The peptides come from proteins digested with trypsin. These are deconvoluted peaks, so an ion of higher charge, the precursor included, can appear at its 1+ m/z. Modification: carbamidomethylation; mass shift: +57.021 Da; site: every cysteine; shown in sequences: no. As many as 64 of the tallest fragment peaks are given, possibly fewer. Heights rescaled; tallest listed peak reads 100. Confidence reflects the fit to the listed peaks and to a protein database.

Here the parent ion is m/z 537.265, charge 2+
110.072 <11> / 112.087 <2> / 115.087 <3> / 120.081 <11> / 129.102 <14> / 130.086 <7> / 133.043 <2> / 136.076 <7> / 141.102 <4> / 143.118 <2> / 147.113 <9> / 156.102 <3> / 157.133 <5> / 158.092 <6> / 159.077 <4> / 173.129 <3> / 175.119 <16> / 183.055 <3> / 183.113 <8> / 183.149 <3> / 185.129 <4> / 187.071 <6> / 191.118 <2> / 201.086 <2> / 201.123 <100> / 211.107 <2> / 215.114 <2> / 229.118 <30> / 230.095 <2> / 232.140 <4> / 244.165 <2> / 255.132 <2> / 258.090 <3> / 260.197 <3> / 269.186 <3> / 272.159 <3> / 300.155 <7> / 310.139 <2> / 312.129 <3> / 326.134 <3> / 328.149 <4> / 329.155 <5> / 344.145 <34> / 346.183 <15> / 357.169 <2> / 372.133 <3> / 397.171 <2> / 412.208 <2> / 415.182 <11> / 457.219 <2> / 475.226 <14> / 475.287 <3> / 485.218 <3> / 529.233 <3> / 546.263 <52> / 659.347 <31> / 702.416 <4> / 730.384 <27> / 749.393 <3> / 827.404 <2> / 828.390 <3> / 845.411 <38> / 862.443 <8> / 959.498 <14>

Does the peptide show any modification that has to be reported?
Nope.

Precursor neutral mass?
1072.515 Da, from (m/z − 1.00728) × 2.

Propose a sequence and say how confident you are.
1. DLDALAENGR | 99%

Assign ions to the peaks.
imm. R-17	112.087
internal AL-28	157.133
y1-17	158.092
internal DA-28	159.077
y1	175.119
internal AL	185.129
internal DA	187.071
internal AE	201.086
a2	201.123
b2-18	211.107
y2-17	215.114
b2	229.118
y2	232.140
internal LDA	300.155
b3-18	326.134
y3-17	329.155
b3	344.145
y3	346.183
b4-18	397.171
b4	415.182
y4-18	457.219
y4	475.226
y5-17	529.233
y5	546.263
y6	659.347
y7	730.384
y8-18	827.404
y8-17	828.390
y8	845.411

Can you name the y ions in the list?
y1, y2, y3, y4, y5, y6, y7 and y8.